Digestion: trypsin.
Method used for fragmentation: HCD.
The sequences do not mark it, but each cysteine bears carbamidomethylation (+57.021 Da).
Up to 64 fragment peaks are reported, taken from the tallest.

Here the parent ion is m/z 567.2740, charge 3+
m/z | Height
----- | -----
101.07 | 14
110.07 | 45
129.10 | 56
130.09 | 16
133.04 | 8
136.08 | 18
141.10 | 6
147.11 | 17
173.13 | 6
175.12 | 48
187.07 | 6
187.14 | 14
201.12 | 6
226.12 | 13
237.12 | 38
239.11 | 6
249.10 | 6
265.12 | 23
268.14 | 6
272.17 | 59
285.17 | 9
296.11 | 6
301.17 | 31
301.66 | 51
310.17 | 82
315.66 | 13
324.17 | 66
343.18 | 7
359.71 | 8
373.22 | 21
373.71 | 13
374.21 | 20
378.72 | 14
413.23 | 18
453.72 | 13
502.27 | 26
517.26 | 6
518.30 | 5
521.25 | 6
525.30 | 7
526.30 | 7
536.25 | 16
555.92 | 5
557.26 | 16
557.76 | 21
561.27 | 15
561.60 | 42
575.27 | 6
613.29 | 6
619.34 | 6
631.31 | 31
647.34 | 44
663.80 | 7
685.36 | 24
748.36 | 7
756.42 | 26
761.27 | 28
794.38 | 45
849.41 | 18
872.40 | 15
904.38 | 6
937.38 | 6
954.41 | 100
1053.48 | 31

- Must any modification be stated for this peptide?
  No, none to report.

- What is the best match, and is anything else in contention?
  - QRQPHVCYEQAQR (confidence 0.99)

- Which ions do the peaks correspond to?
  175.12 [y1], 374.21 [y3], 502.27 [y4], 631.31 [y5], 794.38 [y6], 954.41 [y7], 1053.48 [y8], 285.17 [b2], 413.23 [b3], 647.34 [b5], 324.17 [b5 2+], 373.71 [b6 2+], 453.72 [b7 2+], 663.80 [b10 2+], 937.38 [y7-NH3], 268.14 [b2-NH3], 315.66 [b5-NH3 2+], 101.07 [a1], 619.34 [a5], 561.27 [p-H2O 3+], 226.12 [QP internal], 110.07 [imm. H], 133.04 [imm. C(cam)], 136.08 [imm. Y]

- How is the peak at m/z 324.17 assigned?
  m/z 324.17 = b5 2+; the first 5 residues (QRQPH), charge 2+.

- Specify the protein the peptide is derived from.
  Tektin-like protein 1 (TEKTL1, Q8IYK2), residues 467 to 479.

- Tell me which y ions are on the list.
  y1, y3, y4, y5, y6, y7 and y8.